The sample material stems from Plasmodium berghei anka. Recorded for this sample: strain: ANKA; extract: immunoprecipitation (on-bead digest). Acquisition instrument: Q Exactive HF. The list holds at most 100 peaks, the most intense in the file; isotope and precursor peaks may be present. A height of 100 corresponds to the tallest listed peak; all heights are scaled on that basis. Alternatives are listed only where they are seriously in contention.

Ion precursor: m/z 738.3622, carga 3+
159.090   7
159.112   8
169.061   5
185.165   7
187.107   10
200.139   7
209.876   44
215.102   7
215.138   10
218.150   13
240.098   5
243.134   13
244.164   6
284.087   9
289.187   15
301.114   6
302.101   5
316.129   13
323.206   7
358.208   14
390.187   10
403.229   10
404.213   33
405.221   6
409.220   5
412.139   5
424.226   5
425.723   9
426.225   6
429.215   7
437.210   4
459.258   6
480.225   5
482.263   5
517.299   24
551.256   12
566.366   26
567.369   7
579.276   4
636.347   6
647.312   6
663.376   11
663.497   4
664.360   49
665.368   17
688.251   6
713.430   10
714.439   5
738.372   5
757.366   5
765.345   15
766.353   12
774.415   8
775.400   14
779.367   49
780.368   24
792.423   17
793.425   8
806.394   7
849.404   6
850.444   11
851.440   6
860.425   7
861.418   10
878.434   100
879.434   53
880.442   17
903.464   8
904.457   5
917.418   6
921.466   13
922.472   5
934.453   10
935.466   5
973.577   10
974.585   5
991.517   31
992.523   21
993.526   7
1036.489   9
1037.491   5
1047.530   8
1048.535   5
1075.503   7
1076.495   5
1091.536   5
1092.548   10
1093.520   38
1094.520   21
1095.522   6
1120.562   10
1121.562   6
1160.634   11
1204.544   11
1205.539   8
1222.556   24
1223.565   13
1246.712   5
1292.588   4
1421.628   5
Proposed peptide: LGEHNIDVLEGN(+0.98)EQFIN(+0.98)AAK
Estimated confidence: highly likely, 95%
Not ruled out: -
Modifications: deamidation on N12 and deamidation on N17; Chemical formula: C96H149N25O35; Explained intensity: 61%; Backbone bonds with an ion: 13 of 19; Order taken from the database: L1-H4, I6-D7, Q14-F15, A19-K20
Fragment ions: 187.11 (int(DV-CO)), 200.14 (y2-H2O), 215.10 (int(DV)), 215.14 (int(LE-CO)), 218.15 (y2), 243.13 (int(LE)), 284.09 (int(EGN(+0.98)-H2O)), 289.19 (y3), 302.10 (int(EGN(+0.98))), 390.19 (b7²⁺), 404.21 (y4), 405.22 (y4 iso1), 409.22 (a4), 437.21 (b4), 480.23 (int(HNID)), 517.30 (y5), 551.26 (b5), 647.31 (b6-NH3), 738.37 (precursor³⁺), 779.37 (b7), 780.37 (b7 iso1), 792.42 (y7), 793.43 (y7 iso1), 850.44 (a8), 851.44 (a8 iso1), 860.43 (b8-H2O), 861.42 (b8-NH3), 878.43 (b8), 879.43 (b8 iso1), 880.44 (b8 iso2), 903.46 (y8-H2O), 904.46 (y8-H2O iso1), 921.47 (y8), 922.47 (y8 iso1), 991.52 (b9), 992.52 (b9 iso1), 993.53 (b9 iso2), 1036.49 (y9), 1037.49 (y9 iso1), 1075.50 (y10-H2O), 1076.50 (y10-H2O iso1), 1093.52 (y10), 1094.52 (y10 iso1), 1095.52 (y10 iso2), 1120.56 (b10), 1121.56 (b10 iso1), 1204.54 (y11-H2O), 1205.54 (y11-H2O iso1), 1222.56 (y11), 1223.57 (y11 iso1)